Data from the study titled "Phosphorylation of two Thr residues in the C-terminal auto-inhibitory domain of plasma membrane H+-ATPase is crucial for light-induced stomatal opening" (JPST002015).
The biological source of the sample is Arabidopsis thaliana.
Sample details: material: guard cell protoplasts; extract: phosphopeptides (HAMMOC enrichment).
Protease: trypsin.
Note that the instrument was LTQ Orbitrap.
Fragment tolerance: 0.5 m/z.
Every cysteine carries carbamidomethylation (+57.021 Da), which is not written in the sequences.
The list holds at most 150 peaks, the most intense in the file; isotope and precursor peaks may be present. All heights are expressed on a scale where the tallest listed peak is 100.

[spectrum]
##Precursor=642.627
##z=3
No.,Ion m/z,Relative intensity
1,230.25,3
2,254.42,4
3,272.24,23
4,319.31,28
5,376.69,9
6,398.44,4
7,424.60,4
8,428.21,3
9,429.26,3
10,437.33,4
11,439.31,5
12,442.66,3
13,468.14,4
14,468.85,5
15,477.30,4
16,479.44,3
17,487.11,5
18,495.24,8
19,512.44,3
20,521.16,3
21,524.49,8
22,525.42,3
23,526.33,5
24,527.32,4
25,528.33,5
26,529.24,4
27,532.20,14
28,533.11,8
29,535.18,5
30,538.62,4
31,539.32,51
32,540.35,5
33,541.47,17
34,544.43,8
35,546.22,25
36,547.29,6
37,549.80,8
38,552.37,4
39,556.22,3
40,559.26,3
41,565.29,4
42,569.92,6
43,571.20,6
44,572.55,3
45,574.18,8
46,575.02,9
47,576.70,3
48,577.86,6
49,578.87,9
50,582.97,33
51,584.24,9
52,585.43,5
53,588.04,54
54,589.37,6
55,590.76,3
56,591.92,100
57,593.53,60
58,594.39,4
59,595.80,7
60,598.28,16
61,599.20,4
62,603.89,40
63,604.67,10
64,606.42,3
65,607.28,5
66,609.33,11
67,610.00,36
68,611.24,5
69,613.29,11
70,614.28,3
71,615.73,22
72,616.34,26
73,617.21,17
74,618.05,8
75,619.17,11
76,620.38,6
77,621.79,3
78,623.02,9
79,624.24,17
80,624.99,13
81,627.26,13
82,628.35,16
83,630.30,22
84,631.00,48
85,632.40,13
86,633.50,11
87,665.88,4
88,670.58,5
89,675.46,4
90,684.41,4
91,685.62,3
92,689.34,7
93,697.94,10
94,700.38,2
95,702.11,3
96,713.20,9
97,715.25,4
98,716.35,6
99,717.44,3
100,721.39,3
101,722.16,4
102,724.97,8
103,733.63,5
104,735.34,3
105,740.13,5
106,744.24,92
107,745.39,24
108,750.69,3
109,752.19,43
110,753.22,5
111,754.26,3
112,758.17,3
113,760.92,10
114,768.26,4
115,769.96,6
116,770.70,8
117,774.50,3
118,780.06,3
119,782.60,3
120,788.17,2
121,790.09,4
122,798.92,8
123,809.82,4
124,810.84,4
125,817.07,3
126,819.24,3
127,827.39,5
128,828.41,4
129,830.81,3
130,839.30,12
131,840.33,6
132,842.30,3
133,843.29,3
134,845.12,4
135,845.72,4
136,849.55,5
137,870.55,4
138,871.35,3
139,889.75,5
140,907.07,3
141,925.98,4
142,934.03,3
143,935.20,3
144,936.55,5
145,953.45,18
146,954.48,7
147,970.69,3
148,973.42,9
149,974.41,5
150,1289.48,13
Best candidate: APEYALVTQNSDPTS[Phospho]PR (high) or APEYALVTQNSDPT[Phospho]SPR (very low)
The doubt is over which residue is modified.
PTMs: phosphorylation on S15; Chemical formula: C79H125N22O32P; Calculated monoisotopic mass: 1924.8568 Da; Bond coverage: 8 of 16; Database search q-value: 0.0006; Order taken from the database: A1-A5, L6-V7, P13-S15, P16-R17
Peaks accounted for, taking the likeliest candidate: 591.92 -> y10^2, 744.24 -> b7 or b14^2, 588.04 -> b11^2, 539.32 -> y5-98, 752.19 -> y6, 610.00 -> precursor-98^3, 319.31 -> y5^2, 272.24 -> y2, 953.45 -> y8, 541.47 -> y9^2, 532.20 -> b5, 1289.48 -> b12, 632.40 -> y11-18^2, 627.26 -> b6-18, 839.30 -> y7, 619.17 -> y5-18, 697.94 -> y12^2, 973.42 -> b9, 578.87 -> b11-18^2, 376.69 -> y6^2, 954.48 -> y8 13C, 840.33 -> y7 13C, 974.41 -> b9 13C, 753.22 -> y6 13C